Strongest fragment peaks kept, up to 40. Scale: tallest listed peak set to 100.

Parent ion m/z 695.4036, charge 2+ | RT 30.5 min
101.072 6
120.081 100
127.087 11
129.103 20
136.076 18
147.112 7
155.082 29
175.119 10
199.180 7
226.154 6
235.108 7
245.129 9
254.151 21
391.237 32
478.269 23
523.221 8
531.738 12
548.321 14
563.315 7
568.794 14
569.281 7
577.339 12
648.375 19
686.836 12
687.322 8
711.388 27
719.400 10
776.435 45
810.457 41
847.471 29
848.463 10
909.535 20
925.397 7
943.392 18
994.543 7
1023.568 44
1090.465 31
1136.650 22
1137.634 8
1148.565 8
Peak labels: 175.119 is y1 +R | 548.321 is y4 +PIY | 711.388 is y5 +Y | 810.457 is y6 +V | 909.535 is y7 +V | 1023.568 is y8 +N | 1136.650 is y9 +L | 155.082 is b2 +GP | 254.151 is b3 +V | 563.315 is b6-NH3 | 127.087 is a2 | 226.154 is a3 | 136.076 is imm Y
Sequence: GPVLNVVYPIYR, almost certain, 99%
Chemical formula: C67H104N16O16
Calculated mass: 1388.7816 Da
Error: +7.9 ppm
Share of listed intensity explained: 36%
Cleavages seen: 8 of 11
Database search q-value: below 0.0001
Source protein: histidine kinase (DEACI_0612, A0A8S0Y2F1)
Protein's organism: Acididesulfobacillus acetoxydans
Stretches of unproven order: G1-P2, P9-Y11
Likely also present: GPSYHQASDFFAGAAVSPFK, 3+, precursor 695.34. Ions: 147.112 is y1 | 391.237 is y3 | 478.269 is y4 | 577.339 is y5 | 648.375 is y6 | 776.435 is y8 | 847.471 is y9 | 943.392 is b9 | 994.543 is y10 | 1090.465 is b10

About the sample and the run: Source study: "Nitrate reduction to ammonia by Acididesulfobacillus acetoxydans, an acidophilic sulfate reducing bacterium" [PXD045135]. The sample is from Acididesulfobacillus acetoxydans. Conditions of this sample: strain: DSM 29876; material: cells; medium: anoxic basal medium with glycerol and yeast extract; time: mid-exponential phase; treatment: nitrate as electron acceptor (20 mM nitrate). Peptides were produced with trypsin as the protease. For these measurements the instrument was Orbitrap Exploris 480 and fragmentation was done by HCD.